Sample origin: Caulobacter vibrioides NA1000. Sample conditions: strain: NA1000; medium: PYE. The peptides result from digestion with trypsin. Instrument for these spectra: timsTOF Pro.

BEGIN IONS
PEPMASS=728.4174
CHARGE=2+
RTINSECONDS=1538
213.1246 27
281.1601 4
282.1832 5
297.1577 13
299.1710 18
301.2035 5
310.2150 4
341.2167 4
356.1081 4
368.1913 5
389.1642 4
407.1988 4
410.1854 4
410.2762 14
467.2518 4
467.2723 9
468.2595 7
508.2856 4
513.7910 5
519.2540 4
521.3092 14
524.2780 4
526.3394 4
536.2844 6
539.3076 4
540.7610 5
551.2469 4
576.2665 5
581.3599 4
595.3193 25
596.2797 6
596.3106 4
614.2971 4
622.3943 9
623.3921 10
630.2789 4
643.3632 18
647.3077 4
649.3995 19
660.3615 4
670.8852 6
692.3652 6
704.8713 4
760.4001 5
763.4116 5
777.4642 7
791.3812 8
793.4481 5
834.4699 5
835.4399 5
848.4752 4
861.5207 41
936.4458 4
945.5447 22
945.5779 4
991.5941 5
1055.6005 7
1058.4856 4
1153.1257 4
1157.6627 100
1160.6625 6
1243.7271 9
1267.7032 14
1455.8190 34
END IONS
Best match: AVQPAQPAAPLAKPP
Match probability: 99%
Next best: none close
Modified residues: none; Elemental formula: C67H110N18O18; Monoisotopic mass: 1454.8245 Da; Error: -3.0 ppm; Matched intensity: 54%; Backbone bonds with an ion: 9 of 14; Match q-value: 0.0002; From protein: Stalk-specific protein X (stpX, A0A0H3C927); Position in protein: 167-181; Cleavage: one end was not made by the enzyme; Order not fixed by the main ion series: A1-V2, P4-Q6, P10-A12
Assigned peaks: y2 213.1246; b3-18 281.1601; APL internal 282.1832; QPA internal 297.1577; b3 299.1710; y3 341.2167; AQPA internal 368.1913; PLAK internal 410.2762; PAAPLA internal 521.3092; PAQPAA internal 536.2844; b6 595.3193; y6 622.3943; y13(2+) 643.3632; b14(2+) 670.8852; b7 692.3652; b8 763.4116; y9 861.5207; y12 1157.6627; b13 1243.7271